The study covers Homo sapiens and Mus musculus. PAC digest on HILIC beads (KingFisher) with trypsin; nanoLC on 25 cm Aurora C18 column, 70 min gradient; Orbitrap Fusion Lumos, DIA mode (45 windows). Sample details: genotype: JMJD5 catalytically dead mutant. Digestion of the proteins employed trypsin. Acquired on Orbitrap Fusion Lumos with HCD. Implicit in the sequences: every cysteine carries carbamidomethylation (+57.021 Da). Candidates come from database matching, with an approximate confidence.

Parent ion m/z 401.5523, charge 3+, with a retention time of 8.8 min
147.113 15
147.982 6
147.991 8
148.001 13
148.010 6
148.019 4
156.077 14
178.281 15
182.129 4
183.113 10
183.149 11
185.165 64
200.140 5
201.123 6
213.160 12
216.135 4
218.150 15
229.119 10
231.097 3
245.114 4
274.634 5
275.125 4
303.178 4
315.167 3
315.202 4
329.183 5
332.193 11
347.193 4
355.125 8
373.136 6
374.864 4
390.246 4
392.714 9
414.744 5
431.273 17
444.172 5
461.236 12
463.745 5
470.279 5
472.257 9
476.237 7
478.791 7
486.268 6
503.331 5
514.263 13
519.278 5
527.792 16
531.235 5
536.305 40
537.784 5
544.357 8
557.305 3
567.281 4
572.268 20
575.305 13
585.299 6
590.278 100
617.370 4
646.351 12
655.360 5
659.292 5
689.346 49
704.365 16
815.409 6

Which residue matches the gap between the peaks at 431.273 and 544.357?
Spacing 113.084 -> leucine or isoleucine (L/I), residue mass 113.084.

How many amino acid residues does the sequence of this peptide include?
The peptide is 9 residues long.

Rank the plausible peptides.
1) MDRQQLQRK, 99%

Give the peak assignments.
536.31 y8++
431.27 y3+
527.79 y8-NH3++
147.11 y1+
544.36 y4+
478.79 y7++
659.29 b5+
531.24 b4+
470.28 y7-NH3++

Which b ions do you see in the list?
b4 and b5.

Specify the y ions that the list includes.
y1, y3, y4, y7 and y8.